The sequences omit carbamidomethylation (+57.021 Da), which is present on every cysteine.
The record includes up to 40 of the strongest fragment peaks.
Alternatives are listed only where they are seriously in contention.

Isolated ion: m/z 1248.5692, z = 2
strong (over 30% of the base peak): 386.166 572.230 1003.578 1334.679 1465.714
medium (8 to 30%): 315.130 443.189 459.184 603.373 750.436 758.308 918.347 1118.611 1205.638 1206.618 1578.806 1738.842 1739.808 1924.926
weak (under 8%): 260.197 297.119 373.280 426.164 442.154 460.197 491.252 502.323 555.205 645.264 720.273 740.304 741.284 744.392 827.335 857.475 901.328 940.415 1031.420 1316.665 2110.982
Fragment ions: 260.197 = y2 +IK | 373.280 = y3 +L | 502.323 = y4 +E | 603.373 = y5 +T | 750.436 = y6 +F | 1003.578 = y9 +PGV | 1118.611 = y10 +D | 1205.638 = y11 +S | 1334.679 = y12 +E | 1465.714 = y13 +M | 1578.806 = y14 +L | 1738.842 = y15 +C | 1924.926 = y16 +W | 2110.982 = y18 +GE | 315.130 = b3 +(+42.01)-ASN | 386.166 = b4 +A | 443.189 = b5 +G | 572.230 = b6 +E | 758.308 = b7 +W | 918.347 = b8 +C | 1031.420 = b9 +L | 1316.665 = y12-H2O | 297.119 = b3-H2O | 426.164 = b5-NH3 | 555.205 = b6-NH3 | 740.304 = b7-H2O | 741.284 = b7-NH3 | 460.197 = internal WCL | 491.252 = internal FTEL
First choice: (+42.01)-ASNAGEWCLMESDPGVFTELIK (confident)
Modified residues: acetylation on the N-terminus
Formula: C109H166N26O37S2
Matched intensity: 88%
Bonds covered: 16 of 21
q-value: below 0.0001
Species: Cricetulus griseus
Residues whose order the peaks leave open: A1-N3, P14-V16, I21-K22

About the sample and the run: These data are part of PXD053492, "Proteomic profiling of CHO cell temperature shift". Species of origin: Cricetulus griseus. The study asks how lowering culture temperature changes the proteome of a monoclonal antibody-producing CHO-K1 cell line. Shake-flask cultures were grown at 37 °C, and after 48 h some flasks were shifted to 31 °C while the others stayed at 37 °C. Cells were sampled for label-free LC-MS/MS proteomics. Digestion was done with trypsin. Run on Orbitrap Eclipse, fragmented with HCD.